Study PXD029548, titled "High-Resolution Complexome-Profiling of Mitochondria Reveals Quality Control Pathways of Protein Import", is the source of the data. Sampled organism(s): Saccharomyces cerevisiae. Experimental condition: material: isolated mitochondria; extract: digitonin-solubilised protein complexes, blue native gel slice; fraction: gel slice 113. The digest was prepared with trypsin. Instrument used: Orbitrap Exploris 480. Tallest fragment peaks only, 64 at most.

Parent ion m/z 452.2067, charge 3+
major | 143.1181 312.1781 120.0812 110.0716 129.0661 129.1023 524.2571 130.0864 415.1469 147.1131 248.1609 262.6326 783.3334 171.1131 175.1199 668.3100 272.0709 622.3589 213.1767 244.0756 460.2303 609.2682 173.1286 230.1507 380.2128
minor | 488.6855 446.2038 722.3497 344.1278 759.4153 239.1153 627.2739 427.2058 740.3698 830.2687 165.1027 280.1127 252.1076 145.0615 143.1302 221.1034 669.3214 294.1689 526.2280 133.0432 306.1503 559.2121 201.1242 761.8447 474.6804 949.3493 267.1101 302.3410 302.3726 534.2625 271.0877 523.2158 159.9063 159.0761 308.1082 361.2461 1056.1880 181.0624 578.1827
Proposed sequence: QC[Carbamidomethyl]FC[Carbamidomethyl]HNFITK (secure, 99%)
Mods: carbamidomethylation on C2 and carbamidomethylation on C4 | Monoisotopic mass: 1353.5958 Da | Precursor error: +1.8 ppm | Share of listed intensity explained: 38% | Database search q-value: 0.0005 | Protein: ATP-dependent permease MDL2, mitochondrial (MDL2, P33311) | Protein's organism: Saccharomyces cerevisiae | Observed mass: 1353.598 Da
Peaks accounted for:
120.08 → F immonium
110.07 → H immonium
129.10 → y1-H2O
130.09 → y1-NH3
415.15 → b6-H2O^2+
147.11 → y1
248.16 → y2
272.07 → b2-NH3
622.36 → y5
460.23 → y7^2+
230.15 → y2-H2O
380.21 → y6^2+
488.69 → b7-H2O^2+
446.20 → precursor-H2O^3+
759.42 → y6
830.27 → b6-NH3
133.04 → C(cam) immonium
559.21 → internal FC[Carbamidomethyl]HN
271.09 → b2-H2O
361.25 → y3
578.18 → b4-H2O